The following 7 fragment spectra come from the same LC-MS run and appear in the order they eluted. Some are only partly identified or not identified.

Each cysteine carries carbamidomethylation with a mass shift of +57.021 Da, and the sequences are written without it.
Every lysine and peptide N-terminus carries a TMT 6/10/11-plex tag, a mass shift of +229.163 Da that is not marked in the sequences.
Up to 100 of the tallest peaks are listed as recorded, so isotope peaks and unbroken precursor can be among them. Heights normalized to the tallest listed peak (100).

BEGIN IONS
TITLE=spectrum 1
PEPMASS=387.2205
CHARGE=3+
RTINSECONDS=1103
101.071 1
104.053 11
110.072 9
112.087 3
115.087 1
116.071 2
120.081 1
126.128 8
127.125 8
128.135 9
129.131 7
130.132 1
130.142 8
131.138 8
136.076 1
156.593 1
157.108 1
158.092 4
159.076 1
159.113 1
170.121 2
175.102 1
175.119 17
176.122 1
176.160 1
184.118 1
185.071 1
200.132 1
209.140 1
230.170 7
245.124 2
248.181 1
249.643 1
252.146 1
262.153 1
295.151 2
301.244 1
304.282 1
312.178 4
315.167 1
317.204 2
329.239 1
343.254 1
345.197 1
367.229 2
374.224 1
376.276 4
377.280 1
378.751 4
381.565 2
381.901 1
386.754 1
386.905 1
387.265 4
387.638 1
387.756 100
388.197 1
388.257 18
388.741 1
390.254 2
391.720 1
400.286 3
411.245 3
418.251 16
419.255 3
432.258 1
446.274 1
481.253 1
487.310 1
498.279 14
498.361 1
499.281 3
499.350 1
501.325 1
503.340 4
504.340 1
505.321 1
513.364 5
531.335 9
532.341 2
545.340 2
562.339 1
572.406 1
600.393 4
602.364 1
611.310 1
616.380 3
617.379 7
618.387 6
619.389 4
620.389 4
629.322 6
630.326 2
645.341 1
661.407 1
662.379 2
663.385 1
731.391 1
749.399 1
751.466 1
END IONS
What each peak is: 175.12: y_1 | 418.25: b_2 | 498.28: y_4 | 104.05: immonium M | 531.34: b_3 | 110.07: immonium H | 128.14: tag reporter | 126.13: tag reporter | 130.14: tag reporter | 127.13: tag reporter | 131.14: tag reporter | 129.13: tag reporter | 230.17: cleaved tag | 629.32: y_5 | 158.09: y_1-NH3 | 312.18: y_2 | 503.34: a_3 | 411.25: y_3 | 499.28: y_4 isotope | 419.26: b_2 isotope | 112.09: immonium R-NH3 | 390.25: a_2 | 532.34: b_3 isotope | 630.33: y_5 isotope | 295.15: y_2-NH3 | 662.38: b_4 | 317.20: b_1 | 481.25: y_4-NH3 | 156.59: y_2++ | 611.31: y_5-H2O | 663.39: b_4 isotope | 504.34: a_3 isotope | 176.12: y_1 isotope | 249.64: y_4++ | 749.40: b_5 | 731.39: b_5-H2O | 315.17: y_5++ | 157.11: y_1-H2O | 130.13: tag reporter
Top candidate: STIMSVHR (prob. 99%)

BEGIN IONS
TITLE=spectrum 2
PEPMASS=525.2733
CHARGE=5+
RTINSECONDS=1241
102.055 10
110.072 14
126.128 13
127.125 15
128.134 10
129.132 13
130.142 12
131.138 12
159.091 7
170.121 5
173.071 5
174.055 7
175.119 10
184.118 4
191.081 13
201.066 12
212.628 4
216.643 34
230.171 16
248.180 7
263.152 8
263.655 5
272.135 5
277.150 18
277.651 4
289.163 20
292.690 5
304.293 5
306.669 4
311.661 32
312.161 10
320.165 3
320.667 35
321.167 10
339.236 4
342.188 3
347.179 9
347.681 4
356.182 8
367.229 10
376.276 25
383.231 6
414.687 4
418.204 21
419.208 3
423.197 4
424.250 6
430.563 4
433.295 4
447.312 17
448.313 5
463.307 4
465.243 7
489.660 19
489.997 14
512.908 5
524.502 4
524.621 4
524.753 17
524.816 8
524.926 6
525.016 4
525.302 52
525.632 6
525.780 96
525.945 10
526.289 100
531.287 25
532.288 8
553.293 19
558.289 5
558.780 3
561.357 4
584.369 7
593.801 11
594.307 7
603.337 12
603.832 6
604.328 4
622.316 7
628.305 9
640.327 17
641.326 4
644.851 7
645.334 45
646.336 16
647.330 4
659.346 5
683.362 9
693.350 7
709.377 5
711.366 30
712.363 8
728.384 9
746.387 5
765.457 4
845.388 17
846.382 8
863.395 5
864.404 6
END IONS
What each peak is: 645.33: b_10-H2O++ | 376.28: y_1 | 447.31: y_2 | 230.17: cleaved tag | 127.13: tag reporter | 110.07: immonium H | 126.13: tag reporter | 129.13: tag reporter | 131.14: tag reporter | 130.14: tag reporter | 593.80: y_8++ | 128.13: tag reporter | 102.06: immonium E | 159.09: immonium W | 465.24: y_6++ | 594.31: y_8++ isotope | 584.37: y_3 | 383.23: b_4++ | 292.69: y_3++ | 558.29: y_7++ | 448.31: y_2 isotope | 765.46: b_4
Top candidate: RIEHPTAGN(deam)TEAWEDTHAK (prob. 75%); or RIEHPTAGNTEAWEDTHAK picked at isotope +1 (prob. 15%)
The 1 Da shift has two readings: isotope or deamidation.

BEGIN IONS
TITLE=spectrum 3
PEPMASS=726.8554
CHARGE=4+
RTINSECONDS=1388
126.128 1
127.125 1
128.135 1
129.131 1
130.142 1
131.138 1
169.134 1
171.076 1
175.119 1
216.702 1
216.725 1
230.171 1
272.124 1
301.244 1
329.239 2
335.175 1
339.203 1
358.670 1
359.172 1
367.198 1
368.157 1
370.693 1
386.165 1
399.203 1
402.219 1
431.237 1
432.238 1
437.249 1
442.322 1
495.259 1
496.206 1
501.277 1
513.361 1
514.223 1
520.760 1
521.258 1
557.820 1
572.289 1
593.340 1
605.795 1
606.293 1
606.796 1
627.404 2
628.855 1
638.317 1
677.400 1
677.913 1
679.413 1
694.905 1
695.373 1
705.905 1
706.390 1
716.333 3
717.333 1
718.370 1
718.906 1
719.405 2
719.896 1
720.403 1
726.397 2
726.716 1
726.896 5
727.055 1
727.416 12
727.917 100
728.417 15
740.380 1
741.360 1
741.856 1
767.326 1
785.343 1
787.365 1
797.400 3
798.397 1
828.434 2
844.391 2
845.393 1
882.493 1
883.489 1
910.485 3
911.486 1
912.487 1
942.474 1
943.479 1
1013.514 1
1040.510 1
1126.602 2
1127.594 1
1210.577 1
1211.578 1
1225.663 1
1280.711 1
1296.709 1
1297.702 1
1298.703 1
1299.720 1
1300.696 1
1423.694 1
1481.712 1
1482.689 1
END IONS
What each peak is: 910.49: b_8 | 716.33: y_7 | 797.40: b_7 | 844.39: y_9 | 911.49: b_8 isotope | 605.80: y_13++ | 572.29: b_4 | 798.40: b_7 isotope | 431.24: y_4 | 230.17: cleaved tag | 175.12: y_1 | 717.33: y_7 isotope | 1210.58: y_13 | 358.67: y_7++ | 126.13: tag reporter | 130.14: tag reporter | 845.39: y_9 isotope | 131.14: tag reporter | 882.49: a_8 | 127.13: tag reporter | 514.22: int P(ox)GSQGA | 128.14: tag reporter | 402.22: b_2 | 606.29: y_13++ isotope | 129.13: tag reporter | 787.37: y_8 | 520.76: y_11++ | 272.12: int P(ox)GT | 339.20: int PAGL | 1211.58: y_13 isotope | 386.17: int P(ox)GSQ | 740.38: b_6 | 1481.71: y_16 | 1040.51: y_11 | 741.36: y_16++ | 367.20: int P(ox)GPV | 521.26: y_11++ isotope | 883.49: a_8 isotope | 912.49: b_8 2nd isotope | 606.80: y_13++ 2nd isotope | 495.26: int P(ox)GPVGA | 741.86: y_16++ isotope | 432.24: y_4 isotope | 1423.69: b_14 | 359.17: y_7++ isotope
Top candidate: GDP(ox)GPAGLP(ox)GSQGAP(ox)GTP(ox)GPVGAP(ox)GDAGQR (prob. 75%); or other (prob. 25%)

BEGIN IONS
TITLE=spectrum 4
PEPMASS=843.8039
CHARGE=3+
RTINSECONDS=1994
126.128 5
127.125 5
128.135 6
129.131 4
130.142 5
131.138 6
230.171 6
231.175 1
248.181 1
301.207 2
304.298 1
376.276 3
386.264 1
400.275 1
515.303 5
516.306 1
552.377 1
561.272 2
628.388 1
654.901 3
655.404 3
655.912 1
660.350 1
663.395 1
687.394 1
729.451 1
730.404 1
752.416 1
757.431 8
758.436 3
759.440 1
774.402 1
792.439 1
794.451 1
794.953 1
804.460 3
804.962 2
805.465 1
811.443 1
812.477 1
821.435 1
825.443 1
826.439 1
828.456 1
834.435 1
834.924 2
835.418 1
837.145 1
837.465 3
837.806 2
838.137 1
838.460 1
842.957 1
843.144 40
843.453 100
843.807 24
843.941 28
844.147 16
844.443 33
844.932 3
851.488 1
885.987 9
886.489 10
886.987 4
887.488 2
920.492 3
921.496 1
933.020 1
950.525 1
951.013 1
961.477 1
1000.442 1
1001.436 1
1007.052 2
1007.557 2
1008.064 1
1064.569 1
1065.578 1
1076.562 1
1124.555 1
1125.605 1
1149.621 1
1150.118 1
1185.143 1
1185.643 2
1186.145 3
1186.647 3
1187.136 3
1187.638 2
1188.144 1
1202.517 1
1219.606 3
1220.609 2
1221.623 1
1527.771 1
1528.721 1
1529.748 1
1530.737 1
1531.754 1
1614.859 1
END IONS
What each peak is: 886.49: y_12++ isotope | 885.99: y_12++ | 757.43: b_5 | 128.14: tag reporter | 230.17: cleaved tag | 131.14: tag reporter | 515.30: b_3 | 127.13: tag reporter | 130.14: tag reporter | 126.13: tag reporter | 129.13: tag reporter | 886.99: y_12++ 2nd isotope | 654.90: b_8++ | 804.46: b_11++ | 655.40: b_8++ isotope | 758.44: b_5 isotope | 837.47: y_11++ | 1219.61: y_9 | 376.28: y_1 | 920.49: y_6 | 804.96: b_11++ isotope | 1007.05: y_14++ | 1007.56: y_14++ isotope | 1220.61: y_9 isotope | 301.21: b_1 | 887.49: y_12++ 3rd isotope | 400.28: b_2 | 921.50: y_6 isotope | 628.39: b_4 | 516.31: b_3 isotope | 805.47: b_11++ 2nd isotope | 663.40: y_4 | 1008.06: y_14++ 2nd isotope | 837.15: precursor-H2O+++ | 759.44: b_5 2nd isotope | 1064.57: y_15++ | 933.02: b_13++ | 851.49: int PPKPSD | 1221.62: y_9 2nd isotope | 792.44: y_5 | 950.53: y_13++ | 1076.56: b_16++ | 828.46: y_11-H2O++ | 231.18: cleaved tag isotope
Top candidate: AVDLEPPKPSDQETGEK picked at isotope +2 (prob. 99%)

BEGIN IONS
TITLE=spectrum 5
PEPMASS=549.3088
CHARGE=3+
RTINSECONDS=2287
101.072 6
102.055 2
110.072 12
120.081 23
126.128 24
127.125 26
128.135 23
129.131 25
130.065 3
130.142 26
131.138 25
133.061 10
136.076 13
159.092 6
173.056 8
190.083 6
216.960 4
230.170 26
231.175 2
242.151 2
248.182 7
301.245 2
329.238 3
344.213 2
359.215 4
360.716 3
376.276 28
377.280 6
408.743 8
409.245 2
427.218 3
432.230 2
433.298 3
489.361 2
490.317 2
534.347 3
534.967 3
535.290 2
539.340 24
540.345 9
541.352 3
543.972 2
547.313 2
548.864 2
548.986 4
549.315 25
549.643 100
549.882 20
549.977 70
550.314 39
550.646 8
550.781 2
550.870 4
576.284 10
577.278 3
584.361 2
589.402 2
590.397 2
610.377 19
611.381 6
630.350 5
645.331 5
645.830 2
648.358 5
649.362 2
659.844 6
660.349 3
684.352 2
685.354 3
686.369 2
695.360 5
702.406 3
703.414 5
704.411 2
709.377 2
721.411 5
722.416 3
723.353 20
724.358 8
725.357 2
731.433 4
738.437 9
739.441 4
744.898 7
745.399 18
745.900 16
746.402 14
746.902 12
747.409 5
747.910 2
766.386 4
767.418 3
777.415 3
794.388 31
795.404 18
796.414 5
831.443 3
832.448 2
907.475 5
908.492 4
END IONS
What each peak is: 794.39: b_6 | 376.28: y_1 | 230.17: cleaved tag | 130.14: tag reporter | 127.13: tag reporter | 129.13: tag reporter | 131.14: tag reporter | 539.34: y_2 | 126.13: tag reporter | 128.14: tag reporter | 120.08: immonium F | 723.35: b_5 | 610.38: y_3 | 136.08: immonium Y | 576.28: b_4 | 738.44: y_4 | 540.35: y_2 isotope | 724.36: b_5 isotope | 377.28: y_1 isotope | 101.07: immonium Q | 611.38: y_3 isotope | 721.41: y_4-NH3 | 907.48: b_7 | 695.36: a_5 | 739.44: y_4 isotope | 541.35: y_2 2nd isotope | 722.42: y_4-NH3 isotope | 231.18: cleaved tag isotope | 432.23: b_2 | 725.36: b_5 2nd isotope
Top candidate: SDSGFAIQAYK picked at isotope +1 (prob. 99%)

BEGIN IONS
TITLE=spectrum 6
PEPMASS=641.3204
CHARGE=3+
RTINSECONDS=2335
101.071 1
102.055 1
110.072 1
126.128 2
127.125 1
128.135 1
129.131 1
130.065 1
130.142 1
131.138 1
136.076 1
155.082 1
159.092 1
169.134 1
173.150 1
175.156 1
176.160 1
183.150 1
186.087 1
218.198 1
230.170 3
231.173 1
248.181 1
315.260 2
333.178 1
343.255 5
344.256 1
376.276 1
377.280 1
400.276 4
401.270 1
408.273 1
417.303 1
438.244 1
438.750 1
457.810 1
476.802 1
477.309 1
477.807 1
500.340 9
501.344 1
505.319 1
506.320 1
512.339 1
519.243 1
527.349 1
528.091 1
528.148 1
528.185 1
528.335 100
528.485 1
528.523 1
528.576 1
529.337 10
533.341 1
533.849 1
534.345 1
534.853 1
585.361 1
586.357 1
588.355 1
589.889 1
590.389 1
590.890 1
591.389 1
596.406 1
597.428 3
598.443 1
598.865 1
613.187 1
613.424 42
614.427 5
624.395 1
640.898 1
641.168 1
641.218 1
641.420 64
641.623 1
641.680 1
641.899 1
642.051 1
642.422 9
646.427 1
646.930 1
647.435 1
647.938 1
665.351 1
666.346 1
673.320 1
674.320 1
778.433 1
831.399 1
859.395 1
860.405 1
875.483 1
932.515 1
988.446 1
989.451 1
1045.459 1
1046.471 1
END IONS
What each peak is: 230.17: cleaved tag | 126.13: tag reporter | 129.13: tag reporter | 127.13: tag reporter | 130.14: tag reporter | 128.14: tag reporter | 131.14: tag reporter | 665.35: y_3 | 376.28: y_1 | 505.32: y_2 | 519.24: b_2 | 673.32: b_4 | 159.09: immonium W | 1045.46: b_7 | 506.32: y_2 isotope | 988.45: b_6 | 859.40: b_5 | 377.28: y_1 isotope | 438.24: y_5++ | 875.48: y_5 | 831.40: a_5 | 778.43: y_4 | 932.52: y_6 | 1046.47: b_7 isotope | 102.06: immonium E | 674.32: b_4 isotope | 438.75: y_5++ isotope | 989.45: b_6 isotope | 231.17: cleaved tag isotope | 333.18: y_3++ | 860.41: b_5 isotope
Top candidate: CEPGWEGPLCEK picked at isotope +2 (prob. 45%); or other (prob. 55%)

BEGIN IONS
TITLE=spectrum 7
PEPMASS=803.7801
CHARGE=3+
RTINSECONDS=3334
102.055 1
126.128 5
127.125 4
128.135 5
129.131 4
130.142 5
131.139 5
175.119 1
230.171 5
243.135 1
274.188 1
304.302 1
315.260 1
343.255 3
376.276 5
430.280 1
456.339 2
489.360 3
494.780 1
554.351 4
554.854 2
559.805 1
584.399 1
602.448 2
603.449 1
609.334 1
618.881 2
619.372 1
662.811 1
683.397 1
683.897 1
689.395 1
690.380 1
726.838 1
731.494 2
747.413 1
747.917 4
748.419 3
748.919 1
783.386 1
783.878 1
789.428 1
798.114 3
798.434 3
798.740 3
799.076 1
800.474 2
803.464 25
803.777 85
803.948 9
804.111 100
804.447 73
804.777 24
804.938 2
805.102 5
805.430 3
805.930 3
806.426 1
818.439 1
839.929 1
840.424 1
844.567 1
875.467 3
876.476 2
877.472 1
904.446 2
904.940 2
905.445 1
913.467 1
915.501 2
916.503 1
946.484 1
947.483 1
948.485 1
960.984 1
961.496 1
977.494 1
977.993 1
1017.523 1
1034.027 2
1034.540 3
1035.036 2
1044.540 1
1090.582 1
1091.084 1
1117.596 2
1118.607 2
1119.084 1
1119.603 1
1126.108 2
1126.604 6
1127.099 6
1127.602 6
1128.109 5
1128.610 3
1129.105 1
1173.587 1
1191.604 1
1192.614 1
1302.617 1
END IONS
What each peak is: -
Top candidate: no confident match

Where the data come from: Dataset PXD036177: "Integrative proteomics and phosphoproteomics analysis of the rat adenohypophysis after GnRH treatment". organism=Rattus norvegicus. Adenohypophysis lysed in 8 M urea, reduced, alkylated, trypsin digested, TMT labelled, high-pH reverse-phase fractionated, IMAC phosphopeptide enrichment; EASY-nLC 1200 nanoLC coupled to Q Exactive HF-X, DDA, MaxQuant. Experimental condition: material: adenohypophysis; multiplexed conditions: negative control and GnRH (gonadorelin) treated. Proteolytic enzyme: trypsin. Fragmentation | HCD.